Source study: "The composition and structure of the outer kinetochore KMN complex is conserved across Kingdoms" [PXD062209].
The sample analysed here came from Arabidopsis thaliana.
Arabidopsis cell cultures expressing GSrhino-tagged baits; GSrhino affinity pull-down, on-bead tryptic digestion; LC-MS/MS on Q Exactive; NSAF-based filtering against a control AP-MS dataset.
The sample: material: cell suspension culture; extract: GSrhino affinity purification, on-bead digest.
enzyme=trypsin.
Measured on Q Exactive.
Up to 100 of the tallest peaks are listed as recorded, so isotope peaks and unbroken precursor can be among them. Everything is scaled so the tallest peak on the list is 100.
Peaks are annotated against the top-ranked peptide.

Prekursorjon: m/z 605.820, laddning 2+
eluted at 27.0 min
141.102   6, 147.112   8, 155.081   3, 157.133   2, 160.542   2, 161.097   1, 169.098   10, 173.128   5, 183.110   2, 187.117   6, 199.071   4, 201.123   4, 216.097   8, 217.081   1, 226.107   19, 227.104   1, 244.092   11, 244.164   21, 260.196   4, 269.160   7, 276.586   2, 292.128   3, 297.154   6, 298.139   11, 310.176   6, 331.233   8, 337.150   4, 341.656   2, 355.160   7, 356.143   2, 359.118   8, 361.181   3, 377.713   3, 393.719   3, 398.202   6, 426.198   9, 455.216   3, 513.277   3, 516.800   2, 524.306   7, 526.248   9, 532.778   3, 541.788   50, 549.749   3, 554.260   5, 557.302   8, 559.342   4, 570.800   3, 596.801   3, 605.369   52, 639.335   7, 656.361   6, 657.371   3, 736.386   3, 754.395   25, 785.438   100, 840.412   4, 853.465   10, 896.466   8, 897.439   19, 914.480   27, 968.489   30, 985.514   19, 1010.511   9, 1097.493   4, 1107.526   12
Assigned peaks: 147.112: y1 +K, 260.196: y2 +I, 331.233: y3 +A, 559.342: y5 +EV, 785.438: y7 +PE, 914.480: y8 +E, 985.514: y9 +A, 541.788: y10(2+) +P, 297.154: b4, 426.198: b5 +E, 896.466: y8-H2O, 968.489: y9-NH3, 532.778: y10-H2O(2+), 269.160: a4, 398.202: a5, 141.102: int PA-CO, 155.081: int GP, 169.098: int PA, 227.104: int EP, 298.139: int PAE, 355.160: int GPAE, 356.143: int EPE, 455.216: int PEEV, 526.248: int PEEVA, 639.335: int PEEVAI
Sequences that fit:
  AGPAEPEEVAIK, 99%
Mods: none
Chemical formula: C53H87N13O19
Calculated mass: 1209.6241 Da
Matched intensity: 54%
Bonds covered: 8 of 11
Residues the ladder does not order: A1-G2, P6-E7, E8-V9
Probable co-eluting peptide: NEDVTETLYK/2 at m/z 606.29, with 244.092: b2, 310.176: y2, 359.118: b3, 524.306: y4, 754.395: y6, 853.465: y7